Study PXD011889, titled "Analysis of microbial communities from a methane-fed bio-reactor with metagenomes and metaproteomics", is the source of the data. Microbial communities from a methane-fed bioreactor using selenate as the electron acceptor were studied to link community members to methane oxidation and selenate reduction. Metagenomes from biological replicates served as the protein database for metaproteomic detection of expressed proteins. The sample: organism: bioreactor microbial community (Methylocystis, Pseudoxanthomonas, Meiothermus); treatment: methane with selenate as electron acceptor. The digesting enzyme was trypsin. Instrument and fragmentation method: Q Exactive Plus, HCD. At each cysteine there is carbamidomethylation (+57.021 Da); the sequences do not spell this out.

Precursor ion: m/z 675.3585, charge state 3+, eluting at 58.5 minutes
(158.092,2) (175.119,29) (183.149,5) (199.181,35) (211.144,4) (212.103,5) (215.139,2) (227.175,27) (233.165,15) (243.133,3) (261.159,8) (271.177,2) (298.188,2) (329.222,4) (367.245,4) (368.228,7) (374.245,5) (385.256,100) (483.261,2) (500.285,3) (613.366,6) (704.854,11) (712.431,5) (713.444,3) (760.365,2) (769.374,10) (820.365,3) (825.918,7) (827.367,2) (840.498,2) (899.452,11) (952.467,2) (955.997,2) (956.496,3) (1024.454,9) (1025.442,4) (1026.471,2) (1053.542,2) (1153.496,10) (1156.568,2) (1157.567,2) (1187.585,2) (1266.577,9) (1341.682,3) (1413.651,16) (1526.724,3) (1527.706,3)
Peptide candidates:
* ILFLEGFPNMQVLDPLR plus a sodium ion in place of a proton (+21.982 Da), site not determined	90%
Precursor neutral mass: 2023.054 Da
Fragment ions:
385.26 y3
199.18 a2
175.12 y1
227.18 b2
233.17 internal-LF-CO
899.45 y15(2+)
769.37 y13(2+)
261.16 internal-LF
825.92 y14(2+)
368.23 y3-NH3
613.37 y5
712.43 y6
374.25 b3
212.10 internal-PN
183.15 internal-PL-CO
367.25 y3-H2O
211.14 internal-PL
500.29 y4
956.50 y16(2+) iso1
1053.54 b9
158.09 y1-NH3
271.18 y2-NH3
483.26 y4-NH3
956.00 y16(2+)
760.37 y13-H2O(2+)
840.50 y7